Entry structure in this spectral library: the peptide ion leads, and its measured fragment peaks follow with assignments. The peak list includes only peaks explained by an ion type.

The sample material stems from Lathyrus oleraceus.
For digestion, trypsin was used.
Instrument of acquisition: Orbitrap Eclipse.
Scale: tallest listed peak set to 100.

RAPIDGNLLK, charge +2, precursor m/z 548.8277
84.080 <16%> (Imm-K-NH3);
86.096 <39%> (Imm-L/I);
87.055 <3%> (Imm-N);
129.102 <23%> (y1-H2O);
130.086 <26%> (y1-NH3);
147.113 <38%> (y1);
172.071 <4%> (internal GN);
200.150 <2%> (a2);
211.119 <1%> (b2-NH3);
228.145 <5%> (b2);
242.186 <4%> (y2-H2O);
260.197 <25%> (y2);
277.159 <1%> (b5 2+);
285.156 <3%> (internal GNL);
287.099 <3%> (internal DGN);
305.669 <2%> (b6 2+);
353.686 <1%> (b7-H2O 2+);
362.691 <7%> (b7 2+);
373.282 <4%> (y3);
410.289 <3%> (a4);
419.233 <9%> (b8 2+);
435.260 <3%> (y8 2+);
438.283 <12%> (b4);
536.284 <4%> (b5-NH3);
539.822 <6%> (p-H2O 2+);
540.315 <13%> (p-NH3 2+);
544.346 <17%> (y5);
553.310 <51%> (b5);
610.331 <17%> (b6);
659.372 <3%> (y6);
696.380 <6%> (a7);
707.349 <6%> (b7-NH3);
724.375 <100%> (b7);
809.464 <48%> (a8);
820.432 <4%> (b8-NH3);
837.458 <80%> (b8);
869.508 <6%> (y8);
922.548 <24%> (a9);
933.516 <2%> (b9-NH3);
940.546 <4%> (y9);
950.541 <38%> (b9)
Chance of being right: 99%

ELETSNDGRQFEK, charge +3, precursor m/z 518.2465
102.055 <13%> (a1);
120.081 <13%> (Imm-F);
129.102 <46%> (y1-H2O);
130.086 <26%> (y1-NH3);
147.113 <36%> (y1);
215.139 <48%> (a2);
225.124 <17%> (b2-H2O);
243.134 <8%> (b2);
258.145 <15%> (y2-H2O);
276.153 <7%> (y2);
382.706 <21%> (y6 2+);
440.220 <11%> (y7 2+);
497.241 <25%> (y8 2+);
531.748 <6%> (y9-H2O 2+);
532.246 <6%> (y9-NH3 2+);
540.757 <76%> (y9 2+);
582.277 <12%> (y10-H2O 2+);
591.281 <100%> (y10 2+);
646.796 <53%> (y11-H2O 2+);
655.801 <57%> (y11 2+);
712.335 <6%> (y12 2+);
764.404 <19%> (y6);
879.427 <11%> (y7);
993.467 <15%> (y8);
1080.498 <13%> (y9)
Chance of being right: 99%

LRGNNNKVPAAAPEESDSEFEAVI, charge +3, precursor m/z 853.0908
120.081 <40%> (Imm-F);
132.101 <4%> (y1);
227.103 <4%> (internal PE);
231.170 <14%> (y2);
240.134 <7%> (internal PAA);
249.123 <4%> (internal EF-CO);
277.118 <20%> (internal EF);
311.171 <8%> (internal PAAA);
348.156 <6%> (internal FEA);
356.145 <7%> (internal PEE);
439.752 <5%> (b8-H2O 2+);
448.757 <18%> (b8 2+);
532.802 <4%> (b10 2+);
555.301 <3%> (b5);
558.205 <9%> (internal PEESD);
568.321 <10%> (b11 2+);
603.839 <39%> (b12 2+);
669.342 <6%> (b6);
716.886 <8%> (b14 2+);
781.408 <14%> (b15 2+);
797.436 <10%> (b7);
824.922 <6%> (b16 2+);
868.510 <8%> (a8);
882.437 <26%> (b17 2+);
896.506 <43%> (b8);
916.947 <16%> (b18-H2O 2+);
925.952 <12%> (b18 2+);
981.468 <16%> (b19-H2O 2+);
990.473 <100%> (b19 2+);
1050.006 <4%> (y20-H2O 2+);
1055.000 <3%> (b20-H2O 2+);
1055.501 <5%> (b20-NH3 2+);
1064.006 <21%> (b20 2+);
1128.528 <25%> (b21 2+);
1135.631 <7%> (b11);
1155.538 <6%> (b22-NH3 2+);
1164.047 <30%> (b22 2+);
1178.669 <3%> (a12);
1206.667 <17%> (b12);
1214.081 <4%> (y23-NH3 2+)
Chance of being right: 99%

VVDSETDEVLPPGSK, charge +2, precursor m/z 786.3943
129.102 <4%> (y1-H2O);
147.113 <2%> (y1);
171.149 <30%> (a2);
199.071 <2%> (internal SE-H2O);
199.144 <10%> (b2);
203.066 <2%> (internal DS);
217.082 <2%> (internal SE);
291.167 <3%> (y3);
314.099 <3%> (internal DSE-H2O);
314.172 <7%> (b3);
332.110 <2%> (internal DSE);
339.167 <2%> (internal PPGS);
344.145 <1%> (internal DEV);
346.126 <2%> (internal ETD);
383.195 <2%> (b4-H2O);
388.220 <14%> (y4);
401.205 <2%> (b4);
431.179 <3%> (internal VDSE);
433.158 <2%> (internal DSET);
445.193 <2%> (internal TDEV);
467.263 <11%> (y5-H2O);
485.273 <100%> (y5);
512.237 <2%> (b5-H2O);
530.250 <2%> (b5);
598.358 <10%> (y6);
697.426 <3%> (y7);
746.326 <2%> (b7);
826.470 <3%> (y8);
857.357 <2%> (b8-H2O);
875.364 <5%> (b8);
876.369 <6%> (b8 isotope);
941.493 <4%> (y9);
974.427 <1%> (b9);
1042.541 <7%> (y10);
1171.585 <2%> (y11);
1258.613 <2%> (y12);
1356.630 <2%> (y13-NH3);
1373.647 <2%> (y13)
Chance of being right: 99%

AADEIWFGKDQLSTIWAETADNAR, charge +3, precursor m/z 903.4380
120.081 <9%> (Imm-F);
159.091 <16%> (Imm-W);
175.119 <9%> (y1);
245.077 <8%> (internal DE);
358.162 <5%> (internal DEI);
360.199 <16%> (y3);
387.153 <13%> (b4);
472.244 <7%> (a5);
475.228 <9%> (y4);
500.238 <11%> (b5);
546.267 <14%> (y5);
631.296 <7%> (b11 2+);
647.314 <25%> (y6);
686.321 <9%> (b6);
687.839 <7%> (b12 2+);
758.354 <6%> (y7-H2O);
776.355 <41%> (y7);
833.390 <7%> (b7);
847.394 <62%> (y8);
931.465 <6%> (b16 2+);
1033.473 <100%> (y9);
1146.562 <9%> (y10);
1261.590 <13%> (b11);
1334.642 <8%> (y12);
1374.661 <7%> (b12)
Chance of being right: 99%